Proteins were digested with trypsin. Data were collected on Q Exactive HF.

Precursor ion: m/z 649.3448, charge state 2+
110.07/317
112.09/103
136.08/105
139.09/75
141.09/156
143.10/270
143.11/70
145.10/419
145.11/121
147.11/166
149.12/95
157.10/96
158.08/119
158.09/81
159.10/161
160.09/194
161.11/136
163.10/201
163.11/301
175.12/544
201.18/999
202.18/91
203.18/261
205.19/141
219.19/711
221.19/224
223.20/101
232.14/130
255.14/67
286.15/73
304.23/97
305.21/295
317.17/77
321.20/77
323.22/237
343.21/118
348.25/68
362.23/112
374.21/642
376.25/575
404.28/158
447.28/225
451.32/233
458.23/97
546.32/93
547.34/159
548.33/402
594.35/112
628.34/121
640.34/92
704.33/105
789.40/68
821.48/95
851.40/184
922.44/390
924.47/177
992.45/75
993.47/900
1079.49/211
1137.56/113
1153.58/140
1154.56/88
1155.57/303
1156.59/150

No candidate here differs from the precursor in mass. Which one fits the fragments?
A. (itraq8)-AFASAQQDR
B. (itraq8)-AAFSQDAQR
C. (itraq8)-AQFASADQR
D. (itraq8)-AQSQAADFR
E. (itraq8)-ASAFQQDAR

B.

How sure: confident, 98%
Labelled peaks:
112.09	imm(R-NH3)
158.09	y1-NH3+
175.12	y1+
286.15	y2-NH3+
305.21	cleaved tag
348.25	a1+
374.21	y3+
376.25	b1+
447.28	b2+
594.35	b3+
640.34	prec-H2O++
704.33	y6+
851.40	y7+
922.44	y8+
924.47	b6+